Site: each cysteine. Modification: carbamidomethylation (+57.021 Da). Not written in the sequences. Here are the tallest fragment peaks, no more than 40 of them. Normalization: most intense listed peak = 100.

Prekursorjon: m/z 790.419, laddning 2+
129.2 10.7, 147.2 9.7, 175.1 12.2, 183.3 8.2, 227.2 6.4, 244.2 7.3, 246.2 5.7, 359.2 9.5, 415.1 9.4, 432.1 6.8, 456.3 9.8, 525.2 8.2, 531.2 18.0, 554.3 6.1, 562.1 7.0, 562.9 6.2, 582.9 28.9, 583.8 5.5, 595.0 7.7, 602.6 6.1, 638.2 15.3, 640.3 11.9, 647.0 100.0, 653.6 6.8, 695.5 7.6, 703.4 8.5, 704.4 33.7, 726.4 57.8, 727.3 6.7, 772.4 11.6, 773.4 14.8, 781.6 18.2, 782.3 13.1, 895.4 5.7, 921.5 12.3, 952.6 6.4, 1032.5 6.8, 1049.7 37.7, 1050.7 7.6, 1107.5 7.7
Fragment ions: y1 147.2 | y2 246.2 | y3 359.2 | y4 456.3 | y7 895.4 | y8 952.6 | y9 1049.7 | y9^2 525.2 | y11^2 647.0 | y12^2 704.4 | b5 531.2 | b8 782.3 | y9-NH3 1032.5 | y12-H2O^2 695.5 | b10-NH3 1107.5 | prec-H2O^2 781.6 | y9 isotope 1050.7
Possible identities:
1. GDDSRPGPWRPLVK 0.99
PTMs: none | Molecular formula: C70H110N22O20 | Matched intensity: 53% | Bond coverage: 10 of 13 | Neutral mass: 1578.823 Da

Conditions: Sampled organism(s): Homo sapiens. Experimental condition: run type: fraction series; strain: HCCLM3; material: cultured cells; health: hepatocellular carcinoma; medium: DMEM with 10% fetal bovine serum; extract: whole-cell lysate tryptic peptides, high-pH reversed-phase fractionated; fraction: 4. The digestion used trypsin. Spectra from Q Exactive HF, fragmentation method HCD. Low-resolution MS/MS; allow 0.5 m/z on fragment masses.